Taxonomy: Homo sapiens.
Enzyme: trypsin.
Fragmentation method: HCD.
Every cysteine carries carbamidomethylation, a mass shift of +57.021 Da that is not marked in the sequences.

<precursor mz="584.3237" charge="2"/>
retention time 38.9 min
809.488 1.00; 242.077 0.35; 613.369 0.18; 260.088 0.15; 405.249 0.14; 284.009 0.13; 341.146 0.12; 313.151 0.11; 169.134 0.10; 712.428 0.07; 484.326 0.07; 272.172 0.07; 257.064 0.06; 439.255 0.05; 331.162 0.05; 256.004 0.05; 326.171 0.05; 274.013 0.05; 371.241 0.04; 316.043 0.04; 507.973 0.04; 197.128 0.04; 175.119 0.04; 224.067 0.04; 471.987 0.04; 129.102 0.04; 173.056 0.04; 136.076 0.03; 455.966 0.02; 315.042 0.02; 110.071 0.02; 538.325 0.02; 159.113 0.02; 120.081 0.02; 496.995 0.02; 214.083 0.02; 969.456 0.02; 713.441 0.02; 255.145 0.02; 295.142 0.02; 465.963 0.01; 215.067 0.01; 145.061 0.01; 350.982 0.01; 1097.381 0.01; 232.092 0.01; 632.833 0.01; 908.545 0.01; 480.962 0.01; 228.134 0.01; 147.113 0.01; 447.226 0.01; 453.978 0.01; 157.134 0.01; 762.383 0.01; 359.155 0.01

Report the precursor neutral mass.
1166.633 Da, which is the difference m/z − 1.00728 multiplied by 2.

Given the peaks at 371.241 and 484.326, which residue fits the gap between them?
It works out to 113.085, which fits leucine or isoleucine (L/I) (residue mass 113.084).

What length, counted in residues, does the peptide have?
Peptide length = 11 residues.

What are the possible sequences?
N(deam)GSVPVEIVPR - 99%

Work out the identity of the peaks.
[(175.12, "y1+"), (272.17, "y2+"), (371.24, "y3+"), (484.33, "y4+"), (613.37, "y5+"), (809.49, "y7+"), (405.25, "y7++"), (173.06, "b2+"), (260.09, "b3+"), (359.16, "b4+"), (255.15, "y2-NH3+"), (242.08, "b3-H2O+"), (341.15, "b4-H2O+"), (145.06, "a2+"), (232.09, "a3+"), (331.16, "a4+"), (169.13, "int VP-CO"), (197.13, "int VP"), (326.17, "int PVE"), (439.26, "int PVEI"), (538.33, "int PVEIV")]

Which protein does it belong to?
Protocadherin alpha-C1 (PCDHAC1, Q9H158), residues 562 to 572.